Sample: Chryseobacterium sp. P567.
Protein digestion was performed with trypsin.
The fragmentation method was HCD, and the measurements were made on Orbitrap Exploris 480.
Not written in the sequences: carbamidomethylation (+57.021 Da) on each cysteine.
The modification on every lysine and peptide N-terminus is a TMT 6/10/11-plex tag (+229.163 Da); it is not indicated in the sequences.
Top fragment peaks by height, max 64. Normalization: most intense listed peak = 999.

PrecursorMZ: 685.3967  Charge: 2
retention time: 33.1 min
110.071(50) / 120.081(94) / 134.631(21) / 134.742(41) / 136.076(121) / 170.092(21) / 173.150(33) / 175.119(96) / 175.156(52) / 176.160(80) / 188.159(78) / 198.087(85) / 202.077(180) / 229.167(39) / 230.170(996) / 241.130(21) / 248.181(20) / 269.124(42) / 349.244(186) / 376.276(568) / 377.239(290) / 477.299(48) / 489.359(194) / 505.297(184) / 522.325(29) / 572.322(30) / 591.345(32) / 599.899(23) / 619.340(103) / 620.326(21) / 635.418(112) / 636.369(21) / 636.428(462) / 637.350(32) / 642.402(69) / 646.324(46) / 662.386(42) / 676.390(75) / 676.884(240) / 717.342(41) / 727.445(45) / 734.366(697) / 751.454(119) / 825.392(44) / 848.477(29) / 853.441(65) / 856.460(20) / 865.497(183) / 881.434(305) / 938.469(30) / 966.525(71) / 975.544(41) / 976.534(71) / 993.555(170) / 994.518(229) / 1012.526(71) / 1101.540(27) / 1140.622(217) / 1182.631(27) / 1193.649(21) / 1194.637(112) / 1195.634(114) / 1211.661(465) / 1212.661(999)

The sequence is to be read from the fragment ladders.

Neutral precursor mass: 1368.779 Da, from m/z 685.3967 at charge 2+.

y series (read from the C-terminus; start 19.018, water plus a proton):
y1 376.276: +357.258 = K(+229.16)
y2 489.359: +113.083 = L/I
y3 636.428: +147.069 = F
y4 751.454: +115.026 = D
y5 865.497: +114.043 = N
y6 993.555: +128.058 = Q
Between the last y ion and the whole peptide (MH+): 376.23 = F with the terminal +229.16

b ions, from the N-terminus, starting at a proton (1.007):
b1 377.239: +376.232 = F with the terminal +229.16
b2 505.297: +128.058 = Q
b3 619.340: +114.043 = N
b4 734.366: +115.026 = D
b5 881.434: +147.068 = F
b6 994.518: +113.084 = L/I
How far from the last b ion to MH+ minus water? 357.26 = K(+229.16)

The spectrum is assigned to FQNDFIK, calculated mass 1368.781 Da. The ladders do not distinguish L from I.

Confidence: 98%
Peak identities:
imm F: 120.081
tag ion: 230.170
a1+: 349.244
y1+: 376.276
b1+: 377.239
a2+: 477.299
y2+: 489.359
b2+: 505.297
a3+: 591.345
b3+: 619.340
y3+: 636.428
precursor-H2O++: 676.390
precursor-NH3++: 676.884
b4-NH3+: 717.342
b4+: 734.366
y4+: 751.454
y5-NH3+: 848.477
a5+: 853.441
y5+: 865.497
b5+: 881.434
a6+: 966.525
y6-H2O+: 975.544
y6-NH3+: 976.534
y6+: 993.555
b6+: 994.518